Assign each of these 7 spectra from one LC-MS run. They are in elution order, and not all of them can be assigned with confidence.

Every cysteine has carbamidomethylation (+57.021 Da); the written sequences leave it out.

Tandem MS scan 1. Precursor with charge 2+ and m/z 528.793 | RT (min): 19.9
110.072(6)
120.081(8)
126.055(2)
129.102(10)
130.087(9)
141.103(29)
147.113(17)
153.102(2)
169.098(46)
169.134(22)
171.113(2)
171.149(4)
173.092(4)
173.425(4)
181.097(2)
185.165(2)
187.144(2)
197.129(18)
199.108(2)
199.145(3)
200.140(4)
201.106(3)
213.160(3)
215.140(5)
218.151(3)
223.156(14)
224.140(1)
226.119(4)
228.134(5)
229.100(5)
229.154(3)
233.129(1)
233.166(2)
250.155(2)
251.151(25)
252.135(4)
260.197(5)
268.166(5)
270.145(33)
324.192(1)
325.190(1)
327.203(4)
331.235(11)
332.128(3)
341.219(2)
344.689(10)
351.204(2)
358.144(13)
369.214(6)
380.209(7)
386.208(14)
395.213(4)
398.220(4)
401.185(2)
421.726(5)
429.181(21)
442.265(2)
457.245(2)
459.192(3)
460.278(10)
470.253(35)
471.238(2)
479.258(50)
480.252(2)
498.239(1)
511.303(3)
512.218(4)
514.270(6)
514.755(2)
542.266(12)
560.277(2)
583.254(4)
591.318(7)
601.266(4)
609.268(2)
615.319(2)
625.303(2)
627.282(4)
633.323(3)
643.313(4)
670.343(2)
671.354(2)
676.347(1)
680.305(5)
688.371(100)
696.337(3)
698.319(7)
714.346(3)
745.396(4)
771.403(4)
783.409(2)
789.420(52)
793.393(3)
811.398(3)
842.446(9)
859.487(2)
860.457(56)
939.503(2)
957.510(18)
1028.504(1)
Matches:
- VPATPMEALK: high
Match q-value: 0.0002
Explained peaks: 147.113 -> y1 | 260.197 -> y2 | 331.235 -> y3 | 460.278 -> y4 | 591.318 -> y5 | 688.371 -> y6 | 344.689 -> y6^2 | 789.420 -> y7 | 395.213 -> y7^2 | 860.457 -> y8 | 957.510 -> y9 | 479.258 -> y9^2 | 197.129 -> b2 | 268.166 -> b3 | 369.214 -> b4 | 129.102 -> y1-H2O | 130.087 -> y1-NH3 | 442.265 -> y4-H2O | 771.403 -> y7-H2O | 386.208 -> y7-H2O^2 | 842.446 -> y8-H2O | 421.726 -> y8-H2O^2 | 939.503 -> y9-H2O | 470.253 -> y9-H2O^2 | 250.155 -> b3-H2O | 351.204 -> b4-H2O | 169.134 -> a2 | 341.219 -> a4 | 141.103 -> internal PA-CO | 169.098 -> internal PA | 171.113 -> internal TP-CO | 173.092 -> internal AT | 181.097 -> internal TP-H2O | 199.108 -> internal TP | 201.106 -> internal PM-CO | 229.100 -> internal PM | 252.135 -> internal PAT-H2O | 270.145 -> internal PAT | 332.128 -> internal MEA | 358.144 -> internal PME | 401.185 -> internal ATPM | 429.181 -> internal PMEA | 459.192 -> internal TPME | 498.239 -> internal PATPM | 542.266 -> internal PMEAL | 627.282 -> internal PATPME

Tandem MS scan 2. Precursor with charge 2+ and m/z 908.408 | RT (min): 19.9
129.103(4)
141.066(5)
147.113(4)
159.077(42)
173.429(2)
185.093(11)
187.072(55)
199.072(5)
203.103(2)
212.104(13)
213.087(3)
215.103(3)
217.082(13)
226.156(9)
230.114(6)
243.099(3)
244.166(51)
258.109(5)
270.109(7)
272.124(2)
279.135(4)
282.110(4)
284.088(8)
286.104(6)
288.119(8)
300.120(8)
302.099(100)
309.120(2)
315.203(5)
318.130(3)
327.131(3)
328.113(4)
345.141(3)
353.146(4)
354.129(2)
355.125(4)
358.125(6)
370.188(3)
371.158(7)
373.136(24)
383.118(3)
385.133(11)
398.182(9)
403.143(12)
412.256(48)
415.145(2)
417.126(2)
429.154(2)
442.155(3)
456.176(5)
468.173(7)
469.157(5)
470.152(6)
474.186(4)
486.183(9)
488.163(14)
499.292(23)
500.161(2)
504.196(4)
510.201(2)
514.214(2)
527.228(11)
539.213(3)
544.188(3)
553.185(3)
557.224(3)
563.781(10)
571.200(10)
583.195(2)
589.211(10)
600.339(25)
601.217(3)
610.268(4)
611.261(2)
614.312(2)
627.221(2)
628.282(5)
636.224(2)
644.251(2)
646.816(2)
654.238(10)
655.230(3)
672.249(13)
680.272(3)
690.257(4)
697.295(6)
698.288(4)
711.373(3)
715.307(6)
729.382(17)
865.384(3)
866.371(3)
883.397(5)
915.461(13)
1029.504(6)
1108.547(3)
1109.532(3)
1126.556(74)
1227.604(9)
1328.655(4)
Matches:
- DADADTTPNWETSPAPK: high
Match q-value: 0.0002
Explained peaks: 147.113 -> y1 | 244.166 -> y2 | 315.203 -> y3 | 412.256 -> y4 | 499.292 -> y5 | 600.339 -> y6 | 729.382 -> y7 | 915.461 -> y8 | 1029.504 -> y9 | 1126.556 -> y10 | 563.781 -> y10^2 | 1227.604 -> y11 | 1328.655 -> y12 | 187.072 -> b2 | 302.099 -> b3 | 373.136 -> b4 | 488.163 -> b5 | 589.211 -> b6 | 690.257 -> b7 | 129.103 -> y1-H2O | 226.156 -> y2-H2O | 711.373 -> y7-H2O | 1108.547 -> y10-H2O | 1109.532 -> y10-NH3 | 284.088 -> b3-H2O | 355.125 -> b4-H2O | 470.152 -> b5-H2O | 571.200 -> b6-H2O | 672.249 -> b7-H2O | 159.077 -> a2 | 345.141 -> a4 | 185.093 -> internal SP | 199.072 -> internal DT-H2O | 203.103 -> internal TT | 212.104 -> internal PN | 217.082 -> internal DT | 258.109 -> internal ADA | 270.109 -> internal ADT-H2O | 288.119 -> internal ADT | 300.120 -> internal DTT-H2O | 318.130 -> internal DTT | 398.182 -> internal PNW | 527.228 -> internal PNWE | 715.307 -> internal PNWETS

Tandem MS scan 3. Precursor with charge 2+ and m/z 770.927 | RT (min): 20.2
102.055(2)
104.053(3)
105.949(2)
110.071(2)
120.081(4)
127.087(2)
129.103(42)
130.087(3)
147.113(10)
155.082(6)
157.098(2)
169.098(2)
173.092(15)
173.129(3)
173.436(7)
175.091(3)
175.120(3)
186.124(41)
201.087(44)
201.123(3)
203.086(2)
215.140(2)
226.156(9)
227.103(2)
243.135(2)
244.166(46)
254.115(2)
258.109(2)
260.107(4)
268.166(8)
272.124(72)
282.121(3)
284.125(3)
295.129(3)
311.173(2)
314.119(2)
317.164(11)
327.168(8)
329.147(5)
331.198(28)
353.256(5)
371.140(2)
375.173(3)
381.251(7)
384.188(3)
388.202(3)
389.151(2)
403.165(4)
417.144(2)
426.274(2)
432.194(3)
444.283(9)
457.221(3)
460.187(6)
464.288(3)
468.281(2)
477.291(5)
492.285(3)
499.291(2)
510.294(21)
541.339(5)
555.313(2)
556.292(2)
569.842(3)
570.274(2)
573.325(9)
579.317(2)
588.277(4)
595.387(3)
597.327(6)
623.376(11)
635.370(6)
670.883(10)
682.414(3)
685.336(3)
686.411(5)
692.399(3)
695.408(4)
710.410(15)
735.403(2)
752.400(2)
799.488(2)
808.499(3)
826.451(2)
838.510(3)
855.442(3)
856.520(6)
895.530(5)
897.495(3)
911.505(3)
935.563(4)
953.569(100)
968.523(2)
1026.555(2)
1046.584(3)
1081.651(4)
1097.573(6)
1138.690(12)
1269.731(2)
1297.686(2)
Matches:
- AEAMGKPGLIEISPK: high
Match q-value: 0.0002
Explained peaks: 147.113 -> y1 | 244.166 -> y2 | 331.198 -> y3 | 444.283 -> y4 | 573.325 -> y5 | 686.411 -> y6 | 799.488 -> y7 | 856.520 -> y8 | 953.569 -> y9 | 477.291 -> y9^2 | 1081.651 -> y10 | 541.339 -> y10^2 | 1138.690 -> y11 | 569.842 -> y11^2 | 1269.731 -> y12 | 635.370 -> y12^2 | 670.883 -> y13^2 | 735.403 -> y14^2 | 201.087 -> b2 | 272.124 -> b3 | 403.165 -> b4 | 460.187 -> b5 | 588.277 -> b6 | 685.336 -> b7 | 855.442 -> b9 | 968.523 -> b10 | 1097.573 -> b11 | 1297.686 -> b13 | 129.103 -> y1-H2O | 130.087 -> y1-NH3 | 226.156 -> y2-H2O | 426.274 -> y4-H2O | 555.313 -> y5-H2O | 556.292 -> y5-NH3 | 838.510 -> y8-H2O | 935.563 -> y9-H2O | 468.281 -> y9-H2O^2 | 254.115 -> b3-H2O | 570.274 -> b6-H2O | 173.092 -> a2 | 375.173 -> a4 | 432.194 -> a5 | 127.087 -> internal PG-CO | 155.082 -> internal PG | 173.129 -> internal IS-CO | 175.091 -> internal AM-CO | 186.124 -> internal GK | 201.123 -> internal IS | 203.086 -> internal AM | 215.140 -> internal IE-CO | 243.135 -> internal IE | 260.107 -> internal AMG | 268.166 -> internal PGL | 317.164 -> internal MGK | 381.251 -> internal PGLI | 388.202 -> internal AMGK | 389.151 -> internal EAMG | 510.294 -> internal PGLIE | 623.376 -> internal PGLIEI | 102.055 -> Imm-E | 104.053 -> Imm-M

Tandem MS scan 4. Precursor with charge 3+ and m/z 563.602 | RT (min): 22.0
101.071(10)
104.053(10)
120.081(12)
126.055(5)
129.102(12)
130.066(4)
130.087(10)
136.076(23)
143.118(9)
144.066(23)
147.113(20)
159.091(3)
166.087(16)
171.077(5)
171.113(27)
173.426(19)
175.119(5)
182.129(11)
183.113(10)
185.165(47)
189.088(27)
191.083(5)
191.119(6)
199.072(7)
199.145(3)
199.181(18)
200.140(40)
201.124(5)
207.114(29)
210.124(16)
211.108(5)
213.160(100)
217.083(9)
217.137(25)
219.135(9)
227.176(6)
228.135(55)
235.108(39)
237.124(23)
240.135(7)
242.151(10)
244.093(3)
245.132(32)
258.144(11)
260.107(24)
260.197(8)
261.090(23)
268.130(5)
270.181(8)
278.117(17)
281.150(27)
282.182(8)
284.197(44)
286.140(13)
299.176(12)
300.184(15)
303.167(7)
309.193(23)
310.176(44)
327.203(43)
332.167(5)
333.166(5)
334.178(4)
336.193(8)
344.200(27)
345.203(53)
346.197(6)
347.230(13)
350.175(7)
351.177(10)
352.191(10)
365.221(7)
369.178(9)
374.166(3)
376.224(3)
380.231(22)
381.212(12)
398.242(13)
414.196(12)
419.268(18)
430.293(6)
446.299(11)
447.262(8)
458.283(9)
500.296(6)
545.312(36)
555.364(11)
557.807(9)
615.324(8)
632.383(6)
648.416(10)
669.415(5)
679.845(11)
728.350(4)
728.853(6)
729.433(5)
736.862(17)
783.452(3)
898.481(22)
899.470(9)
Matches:
- DTNEDDRNPWVSLK: fairly high
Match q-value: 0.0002
Explained peaks: 147.113 -> y1 | 260.197 -> y2 | 347.230 -> y3 | 446.299 -> y4 | 632.383 -> y5 | 729.433 -> y6 | 365.221 -> y6^2 | 500.296 -> y8^2 | 557.807 -> y9^2 | 615.324 -> y10^2 | 679.845 -> y11^2 | 736.862 -> y12^2 | 217.083 -> b2 | 129.102 -> y1-H2O | 130.087 -> y1-NH3 | 728.350 -> y12-NH3^2 | 199.072 -> b2-H2O | 189.088 -> a2 | 159.091 -> Imm-W | 728.853 -> y12-NH3^2 iso1

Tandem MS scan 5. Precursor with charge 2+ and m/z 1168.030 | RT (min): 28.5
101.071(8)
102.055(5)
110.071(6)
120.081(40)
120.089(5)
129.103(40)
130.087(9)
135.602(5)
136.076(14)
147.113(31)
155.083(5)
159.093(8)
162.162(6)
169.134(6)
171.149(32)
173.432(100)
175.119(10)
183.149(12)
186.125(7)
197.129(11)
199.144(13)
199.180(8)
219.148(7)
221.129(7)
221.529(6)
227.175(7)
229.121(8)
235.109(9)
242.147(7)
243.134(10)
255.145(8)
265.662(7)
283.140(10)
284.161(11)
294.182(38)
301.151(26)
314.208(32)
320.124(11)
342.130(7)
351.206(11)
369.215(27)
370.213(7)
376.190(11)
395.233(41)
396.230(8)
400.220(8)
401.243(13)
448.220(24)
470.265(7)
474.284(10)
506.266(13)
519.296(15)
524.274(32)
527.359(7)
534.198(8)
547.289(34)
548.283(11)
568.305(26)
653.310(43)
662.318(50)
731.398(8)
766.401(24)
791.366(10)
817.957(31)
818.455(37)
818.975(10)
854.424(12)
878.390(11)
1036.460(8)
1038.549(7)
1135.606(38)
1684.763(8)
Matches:
- KGDFVDESSATTESDIEETFK: low
- KGDFVDESSATTESDLEETFK: low
Explained peaks for the first candidate: 147.113 -> y1 | 294.182 -> y2 | 395.233 -> y3 | 524.274 -> y4 | 653.310 -> y5 | 766.401 -> y6 | 186.125 -> b2 | 301.151 -> b3 | 448.220 -> b4 | 547.289 -> b5 | 662.318 -> b6 | 791.366 -> b7 | 878.390 -> b8 | 1036.460 -> b10 | 129.103 -> y1-H2O | 130.087 -> y1-NH3 | 506.266 -> y4-H2O | 283.140 -> b3-H2O | 519.296 -> a5 | 320.124 -> internal GDF | 102.055 -> Imm-E | 120.081 -> Imm-F

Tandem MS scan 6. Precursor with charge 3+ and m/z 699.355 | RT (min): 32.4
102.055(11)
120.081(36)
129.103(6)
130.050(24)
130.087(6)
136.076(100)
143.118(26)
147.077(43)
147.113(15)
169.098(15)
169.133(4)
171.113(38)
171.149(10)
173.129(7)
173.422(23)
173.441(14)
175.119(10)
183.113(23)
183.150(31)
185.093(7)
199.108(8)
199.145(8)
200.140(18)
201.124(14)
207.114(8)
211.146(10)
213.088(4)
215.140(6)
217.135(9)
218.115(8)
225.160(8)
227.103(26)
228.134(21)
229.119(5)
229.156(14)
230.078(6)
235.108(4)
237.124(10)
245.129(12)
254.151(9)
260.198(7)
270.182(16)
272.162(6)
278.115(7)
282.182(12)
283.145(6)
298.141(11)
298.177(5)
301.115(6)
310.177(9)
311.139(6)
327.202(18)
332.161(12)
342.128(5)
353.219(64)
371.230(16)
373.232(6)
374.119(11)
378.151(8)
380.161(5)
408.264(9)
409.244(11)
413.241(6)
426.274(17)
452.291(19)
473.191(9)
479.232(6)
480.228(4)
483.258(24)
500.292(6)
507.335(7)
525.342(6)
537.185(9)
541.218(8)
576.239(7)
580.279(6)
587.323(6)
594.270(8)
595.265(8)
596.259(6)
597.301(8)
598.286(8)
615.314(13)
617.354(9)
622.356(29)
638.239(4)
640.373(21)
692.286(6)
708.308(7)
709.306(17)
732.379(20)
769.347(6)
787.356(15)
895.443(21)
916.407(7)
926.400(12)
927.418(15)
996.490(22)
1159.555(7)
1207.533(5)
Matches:
- QVVVVDPEAYTYDEEVIK: high
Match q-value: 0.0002
Explained peaks: 147.113 -> y1 | 260.198 -> y2 | 617.354 -> y5 | 732.379 -> y6 | 895.443 -> y7 | 996.490 -> y8 | 1159.555 -> y9 | 580.279 -> y9^2 | 228.134 -> b2 | 327.202 -> b3 | 426.274 -> b4 | 525.342 -> b5 | 640.373 -> b6 | 129.103 -> y1-H2O | 130.087 -> y1-NH3 | 310.177 -> b3-NH3 | 408.264 -> b4-H2O | 409.244 -> b4-NH3 | 507.335 -> b5-H2O | 622.356 -> b6-H2O | 200.140 -> a2 | 298.141 -> internal PEA | 342.128 -> internal DPE | 374.119 -> internal DEE | 413.241 -> internal VVVD | 473.191 -> internal DEEV | 537.185 -> internal YDEE | 102.055 -> Imm-E | 136.076 -> Imm-Y

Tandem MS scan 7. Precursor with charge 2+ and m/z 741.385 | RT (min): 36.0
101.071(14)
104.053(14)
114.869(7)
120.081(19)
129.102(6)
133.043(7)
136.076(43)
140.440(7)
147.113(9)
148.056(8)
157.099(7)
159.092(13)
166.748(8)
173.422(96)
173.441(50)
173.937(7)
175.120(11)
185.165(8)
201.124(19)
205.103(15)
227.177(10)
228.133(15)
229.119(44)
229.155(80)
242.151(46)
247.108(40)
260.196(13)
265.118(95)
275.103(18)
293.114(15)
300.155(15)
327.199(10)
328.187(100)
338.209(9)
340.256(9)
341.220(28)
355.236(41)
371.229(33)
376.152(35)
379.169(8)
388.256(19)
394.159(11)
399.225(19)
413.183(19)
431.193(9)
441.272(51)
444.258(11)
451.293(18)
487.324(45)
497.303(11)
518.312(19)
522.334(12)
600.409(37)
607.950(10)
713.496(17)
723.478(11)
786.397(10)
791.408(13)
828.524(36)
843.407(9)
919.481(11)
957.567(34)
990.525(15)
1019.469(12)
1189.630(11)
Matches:
- EYTMEDILVQLK: high
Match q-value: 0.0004
Explained peaks: 147.113 -> y1 | 260.196 -> y2 | 388.256 -> y3 | 487.324 -> y4 | 600.409 -> y5 | 713.496 -> y6 | 828.524 -> y7 | 957.567 -> y8 | 1189.630 -> y10 | 293.114 -> b2 | 394.159 -> b3 | 129.102 -> y1-H2O | 371.229 -> y3-NH3 | 275.103 -> b2-H2O | 376.152 -> b3-H2O | 265.118 -> a2 | 341.220 -> internal LVQ | 441.272 -> internal DILV | 101.071 -> Imm-Q | 104.053 -> Imm-M | 136.076 -> Imm-Y

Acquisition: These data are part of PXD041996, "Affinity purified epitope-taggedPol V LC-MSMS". The biological source of the sample is Arabidopsis thaliana. Experimental condition: strain: T87 cell line; material: cultured cells; genotype: stably expressing 3xFLAG-10xHis-NRPE1 and GFP; extract: anti-FLAG affinity purified Pol V complex; medium: JPL3 medium. The peptides result from digestion with trypsin. Tandem mass spectra were obtained on Q Exactive by means of HCD fragmentation.